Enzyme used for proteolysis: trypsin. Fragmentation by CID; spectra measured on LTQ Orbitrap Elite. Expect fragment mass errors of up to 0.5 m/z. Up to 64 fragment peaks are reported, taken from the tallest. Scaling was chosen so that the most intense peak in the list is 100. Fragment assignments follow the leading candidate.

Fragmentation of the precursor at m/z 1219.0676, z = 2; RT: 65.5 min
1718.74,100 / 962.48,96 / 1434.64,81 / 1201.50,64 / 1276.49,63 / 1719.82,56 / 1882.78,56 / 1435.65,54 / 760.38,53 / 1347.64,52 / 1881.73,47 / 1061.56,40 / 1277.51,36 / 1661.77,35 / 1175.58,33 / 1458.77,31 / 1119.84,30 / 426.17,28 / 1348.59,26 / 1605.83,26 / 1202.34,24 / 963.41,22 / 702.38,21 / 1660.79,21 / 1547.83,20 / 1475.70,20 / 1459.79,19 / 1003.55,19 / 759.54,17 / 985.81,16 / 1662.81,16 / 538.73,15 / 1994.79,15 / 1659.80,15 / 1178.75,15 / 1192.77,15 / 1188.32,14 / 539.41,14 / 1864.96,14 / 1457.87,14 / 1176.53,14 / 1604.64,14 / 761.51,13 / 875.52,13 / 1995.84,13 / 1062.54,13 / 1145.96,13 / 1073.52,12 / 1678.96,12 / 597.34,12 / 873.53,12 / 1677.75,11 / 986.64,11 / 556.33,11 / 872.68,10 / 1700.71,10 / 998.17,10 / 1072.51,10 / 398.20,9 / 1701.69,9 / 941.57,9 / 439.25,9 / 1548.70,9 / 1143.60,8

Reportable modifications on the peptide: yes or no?
No modification to report.

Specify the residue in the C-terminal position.
K = lysine.

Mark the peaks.
ion	m/z
y3	439.25
y5	597.34
y6	760.38
y7	875.52
y8	962.48
y9	1061.56
y10	1175.58
y11	1276.49
y12	1347.64
y13	1434.64
y14	1547.83
y15	1604.64
y16	1661.77
y17	1718.74
y18	1881.73
y18^2	941.57
y19^2	998.17
y21^2	1119.84
b5	556.33
b10	1003.55
b15	1475.70
b17	1677.75
y17-H2O	1700.71
b4-NH3	426.17
b5-NH3	539.41
b6-NH3	702.38
b9-NH3	873.53
b11-H2O	1072.51
b11-NH3	1073.52
b12-H2O	1143.60
b15-NH3	1458.77
b17-H2O	1659.80
b17-NH3	1660.79
y6 isotope	761.51
y8 isotope	963.41
y9 isotope	1062.54
y10 isotope	1176.53
y11 isotope	1277.51
y12 isotope	1348.59
y13 isotope	1435.65
b15-NH3 isotope	1459.79
y14 isotope	1548.70
y16 isotope	1662.81
y17-H2O isotope	1701.69
y17 isotope	1719.82
y18 isotope	1882.78

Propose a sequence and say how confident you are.
QAGWLYGGGLSATNVSDYGTYEK
Estimated probability: 99%
Competing matches: none

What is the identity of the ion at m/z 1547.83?
That's y14 at m/z 1547.83, in other words the last 14 residues (LSATNVSDYGTYEK), charge 1+.

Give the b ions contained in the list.
b5, b10, b15 and b17.

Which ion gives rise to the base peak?
Ion y17 is the peak at m/z 1718.74: the last 17 residues (GGGLSATNVSDYGTYEK), charge 1+.